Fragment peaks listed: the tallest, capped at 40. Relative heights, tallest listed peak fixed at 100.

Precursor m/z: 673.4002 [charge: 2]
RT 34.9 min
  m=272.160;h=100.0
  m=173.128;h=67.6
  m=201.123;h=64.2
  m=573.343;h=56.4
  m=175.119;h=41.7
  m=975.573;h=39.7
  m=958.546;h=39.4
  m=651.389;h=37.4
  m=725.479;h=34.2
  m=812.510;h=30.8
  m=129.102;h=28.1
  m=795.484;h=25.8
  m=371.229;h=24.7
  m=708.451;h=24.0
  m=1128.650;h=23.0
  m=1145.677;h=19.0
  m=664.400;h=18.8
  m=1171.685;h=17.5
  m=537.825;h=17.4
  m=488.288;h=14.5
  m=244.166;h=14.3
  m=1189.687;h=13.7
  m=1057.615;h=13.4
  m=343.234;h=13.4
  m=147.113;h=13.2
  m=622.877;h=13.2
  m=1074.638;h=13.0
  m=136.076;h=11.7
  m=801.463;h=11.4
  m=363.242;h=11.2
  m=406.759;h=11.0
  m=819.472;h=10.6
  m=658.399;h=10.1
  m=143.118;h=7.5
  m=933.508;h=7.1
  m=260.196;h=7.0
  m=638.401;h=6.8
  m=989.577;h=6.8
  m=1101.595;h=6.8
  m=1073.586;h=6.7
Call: TVAVYSPLALRR (very high)
Modified residues: none
Share of listed intensity explained: 81%
Observed mass: 1344.786 Da
Stretches of unproven order: P7-R11
Identified fragments: {"175.12": "y1", "725.48": "y6", "363.24": "y6++", "812.51": "y7", "406.76": "y7++", "975.57": "y8", "488.29": "y8++", "1074.64": "y9", "537.83": "y9++", "1145.68": "y10", "573.34": "y10++", "622.88": "y11++", "201.12": "b2", "272.16": "b3", "371.23": "b4", "1171.69": "b11", "708.45": "y6-NH3", "795.48": "y7-NH3", "958.55": "y8-NH3", "1057.62": "y9-NH3", "1128.65": "y10-NH3", "173.13": "a2", "244.17": "a3", "343.23": "a4", "664.40": "precursor-H2O++", "136.08": "Imm-Y"}

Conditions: Conditions of this sample: run type: standard. Fragmentation type: HCD. The peptides are synthetic standards.